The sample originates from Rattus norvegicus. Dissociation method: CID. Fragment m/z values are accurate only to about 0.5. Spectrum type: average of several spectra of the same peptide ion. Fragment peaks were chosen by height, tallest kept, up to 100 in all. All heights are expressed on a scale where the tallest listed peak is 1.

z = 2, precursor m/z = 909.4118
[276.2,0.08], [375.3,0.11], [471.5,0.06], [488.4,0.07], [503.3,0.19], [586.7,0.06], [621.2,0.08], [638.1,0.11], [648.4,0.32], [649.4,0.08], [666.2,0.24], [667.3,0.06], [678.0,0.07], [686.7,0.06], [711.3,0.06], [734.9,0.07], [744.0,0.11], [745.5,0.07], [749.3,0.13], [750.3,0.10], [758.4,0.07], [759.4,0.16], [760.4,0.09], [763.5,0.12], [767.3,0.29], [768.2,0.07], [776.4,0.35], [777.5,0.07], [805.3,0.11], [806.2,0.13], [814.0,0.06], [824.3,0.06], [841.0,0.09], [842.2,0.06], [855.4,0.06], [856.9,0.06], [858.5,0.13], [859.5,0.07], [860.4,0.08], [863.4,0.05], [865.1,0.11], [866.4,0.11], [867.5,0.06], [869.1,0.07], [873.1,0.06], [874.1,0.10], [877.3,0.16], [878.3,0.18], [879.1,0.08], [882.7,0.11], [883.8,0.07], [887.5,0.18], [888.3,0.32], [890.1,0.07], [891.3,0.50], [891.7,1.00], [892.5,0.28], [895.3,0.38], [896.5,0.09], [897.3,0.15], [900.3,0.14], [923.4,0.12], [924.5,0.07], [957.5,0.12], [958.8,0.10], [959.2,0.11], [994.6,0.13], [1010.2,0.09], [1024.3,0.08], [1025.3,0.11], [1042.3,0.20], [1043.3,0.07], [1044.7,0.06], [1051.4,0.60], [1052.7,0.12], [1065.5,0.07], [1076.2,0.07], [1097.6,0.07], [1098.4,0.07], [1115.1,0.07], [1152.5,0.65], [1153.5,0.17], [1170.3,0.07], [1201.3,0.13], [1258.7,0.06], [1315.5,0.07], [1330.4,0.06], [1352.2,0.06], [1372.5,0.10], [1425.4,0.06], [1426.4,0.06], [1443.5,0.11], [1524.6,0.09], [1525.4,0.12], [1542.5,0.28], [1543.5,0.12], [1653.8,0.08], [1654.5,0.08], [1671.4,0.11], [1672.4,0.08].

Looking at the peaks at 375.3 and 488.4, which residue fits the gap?
The observed gap, 113.1, agrees with the residue mass of leucine or isoleucine (L/I), 113.1.

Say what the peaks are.
y2 at 276.2 | y3 at 375.3 | y4 at 488.4 | b5 at 503.3 | a6 at 638.1 | y5 at 648.4 | y5 isotope at 649.4 | b6 at 666.2 | b6 isotope at 667.3 | y12^2 at 686.7 | y13^2 at 744.0 | b7-H2O at 749.3 | y6-H2O at 758.4 | y6-NH3 at 759.4 | y6-NH3 isotope at 760.4 | b7 at 767.3 | b7 isotope at 768.2 | y6 at 776.4 | y6 isotope at 777.5 | b8-H2O at 806.2 | b8 at 824.3 | b9-H2O at 877.3 | b9-NH3 at 878.3 | b9 at 895.3 | precursor-H2O^2 at 900.3 | y7 at 923.4 | y7 isotope at 924.5 | y8 at 994.6 | b10-H2O at 1024.3 | b10-NH3 at 1025.3 | b10 at 1042.3 | b10 isotope at 1043.3 | y9 at 1051.4 | y10 at 1152.5 | y10 isotope at 1153.5 | b11 at 1170.3 | y11 at 1315.5 | b12 at 1330.4 | y12 at 1372.5 | b13-H2O at 1425.4 | b13-NH3 at 1426.4 | b13 at 1443.5 | b14-H2O at 1524.6 | b14 at 1542.5 | b14 isotope at 1543.5 | b15-H2O at 1653.8 | b15-NH3 at 1654.5

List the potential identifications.
E(-18.01)GYNGYTGAFQC(+57.02)LVEK
Estimated probability: 99%
Also possible: -

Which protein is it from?
Serotransferrin (Tf, P12346), residues 531 to 546.

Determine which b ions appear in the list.
b5, b6, b7, b8, b9, b10, b11, b12, b13 and b14.